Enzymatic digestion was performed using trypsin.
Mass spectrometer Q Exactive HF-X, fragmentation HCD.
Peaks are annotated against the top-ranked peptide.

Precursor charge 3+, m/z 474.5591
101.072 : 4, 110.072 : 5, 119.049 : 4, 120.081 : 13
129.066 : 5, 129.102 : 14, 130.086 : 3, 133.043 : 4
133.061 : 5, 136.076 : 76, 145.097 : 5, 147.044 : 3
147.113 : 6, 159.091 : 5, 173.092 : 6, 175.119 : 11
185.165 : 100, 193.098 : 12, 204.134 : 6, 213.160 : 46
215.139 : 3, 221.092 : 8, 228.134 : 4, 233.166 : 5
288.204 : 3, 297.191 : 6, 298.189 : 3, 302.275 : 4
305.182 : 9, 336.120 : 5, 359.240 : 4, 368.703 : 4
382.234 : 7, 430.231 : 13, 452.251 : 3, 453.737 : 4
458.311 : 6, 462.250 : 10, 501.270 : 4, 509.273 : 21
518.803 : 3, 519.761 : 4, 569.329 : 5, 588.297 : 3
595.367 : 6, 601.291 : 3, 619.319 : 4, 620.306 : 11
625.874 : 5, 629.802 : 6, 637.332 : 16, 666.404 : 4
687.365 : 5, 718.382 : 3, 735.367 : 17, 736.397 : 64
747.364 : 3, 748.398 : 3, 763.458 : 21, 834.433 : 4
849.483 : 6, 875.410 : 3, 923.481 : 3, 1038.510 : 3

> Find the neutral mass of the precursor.
1420.655 Da, from (m/z − 1.00728) × 3.

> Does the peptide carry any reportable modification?
Yes. What should be reported: carbamidomethylation on C5.

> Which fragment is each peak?
y1 at 175.119 | y3 at 359.240 | y4 at 458.311 | y5 at 595.367 | y5 2+ at 298.189 | y6 at 666.404 | y7 at 763.458 | y7 2+ at 382.234 | y8 at 923.481 | y8 2+ at 462.250 | y9 at 1038.510 | y9 2+ at 519.761 | y10 2+ at 601.291 | y11 2+ at 629.802 | b2 at 221.092 | y8-NH3 2+ at 453.737 | a2 at 193.098 | internal-GYD at 336.120 | immonium H at 110.072 | immonium C(cam) at 133.043 | immonium Y at 136.076

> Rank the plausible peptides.
YGYDC[+57.0215]PAHVLAR
Probability: 0.99

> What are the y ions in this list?
y1, y3, y4, y5, y6, y7, y8, y9, y10 and y11.

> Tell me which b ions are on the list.
b2.

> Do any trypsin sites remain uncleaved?
None.